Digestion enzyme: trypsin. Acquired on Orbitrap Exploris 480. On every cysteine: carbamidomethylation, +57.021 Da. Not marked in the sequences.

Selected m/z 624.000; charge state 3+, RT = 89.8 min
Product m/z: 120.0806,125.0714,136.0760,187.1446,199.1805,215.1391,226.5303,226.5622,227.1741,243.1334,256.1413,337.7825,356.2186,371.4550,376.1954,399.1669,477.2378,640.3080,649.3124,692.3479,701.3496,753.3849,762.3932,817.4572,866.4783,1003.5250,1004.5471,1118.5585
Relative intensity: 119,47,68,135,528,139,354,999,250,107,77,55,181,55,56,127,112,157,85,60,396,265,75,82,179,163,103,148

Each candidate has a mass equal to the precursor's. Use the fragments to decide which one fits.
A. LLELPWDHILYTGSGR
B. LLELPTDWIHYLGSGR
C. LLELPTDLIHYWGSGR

A fits best. b and y ion matches: 10 for A, 4 for B and 4 for C.

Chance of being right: 99%
Peak annotations: 136.0760 = imm(Y), 199.1805 = a2, 215.1391 = int. LE-CO, 227.1741 = b2, 243.1334 = int. LE, 356.2186 = b3, 376.1954 = y4, 399.1669 = int. PWD, 477.2378 = y5, 640.3080 = y6, 649.3124 = int. PWDHI, 692.3479 = y12-H2O^2, 701.3496 = y12^2, 753.3849 = y7, 762.3932 = int. PWDHIL, 866.4783 = y8, 1003.5250 = y9, 1118.5585 = y10